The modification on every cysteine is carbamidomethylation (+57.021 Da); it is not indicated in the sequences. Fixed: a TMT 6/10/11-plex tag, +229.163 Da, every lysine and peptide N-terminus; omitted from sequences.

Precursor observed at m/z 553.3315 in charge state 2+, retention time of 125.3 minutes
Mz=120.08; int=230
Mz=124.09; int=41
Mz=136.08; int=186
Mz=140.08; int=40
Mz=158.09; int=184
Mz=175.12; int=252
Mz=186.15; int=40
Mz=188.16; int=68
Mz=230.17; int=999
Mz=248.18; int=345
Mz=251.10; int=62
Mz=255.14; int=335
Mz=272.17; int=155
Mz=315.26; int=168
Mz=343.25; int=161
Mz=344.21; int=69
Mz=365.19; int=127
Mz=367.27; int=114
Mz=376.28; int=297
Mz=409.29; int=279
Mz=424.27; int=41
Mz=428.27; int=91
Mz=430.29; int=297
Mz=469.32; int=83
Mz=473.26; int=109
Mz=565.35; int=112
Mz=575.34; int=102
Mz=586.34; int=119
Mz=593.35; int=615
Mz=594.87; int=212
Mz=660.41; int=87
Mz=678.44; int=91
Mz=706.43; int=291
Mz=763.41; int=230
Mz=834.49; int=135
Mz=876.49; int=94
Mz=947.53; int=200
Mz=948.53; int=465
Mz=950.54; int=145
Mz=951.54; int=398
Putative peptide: LSYIQPR
Confidence: confident, 99%
Other possibilities: none
Mods: only the fixed ones; Monoisotopic mass: 1104.6494 Da; Share of listed intensity explained: 53%; Protein: Tandem C2 domains nuclear protein (TC2N, Q8N9U0); Protein positions: 82-88; Taxon: Homo sapiens; Measured neutral mass: 1104.648 Da
Fragment assignments: imm Y = 136.08, y1-NH3 = 158.09, y1 = 175.12, intact tag = 230.17, y2-NH3 = 255.14, y2 = 272.17, a1 = 315.26, b1 = 343.25, b2 = 430.29, a3 = 565.35, b3-H2O = 575.34, b3 = 593.35, a4 = 678.44, b4 = 706.43, y6 = 763.41, b5 = 834.49

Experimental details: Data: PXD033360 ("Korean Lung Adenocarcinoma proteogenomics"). The sample material stems from Homo sapiens. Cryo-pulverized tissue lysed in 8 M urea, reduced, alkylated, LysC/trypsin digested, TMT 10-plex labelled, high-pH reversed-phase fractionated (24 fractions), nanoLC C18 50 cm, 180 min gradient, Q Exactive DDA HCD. Recorded for this sample: material: lung tissue; clinical group: never-smoker lung adenocarcinoma without EGFR or ALK alteration; extract: tryptic peptides, high-pH reversed-phase fraction, global proteome; fraction: 15. Digestion enzyme: trypsin. Tandem mass spectra were obtained on Q Exactive by means of HCD fragmentation.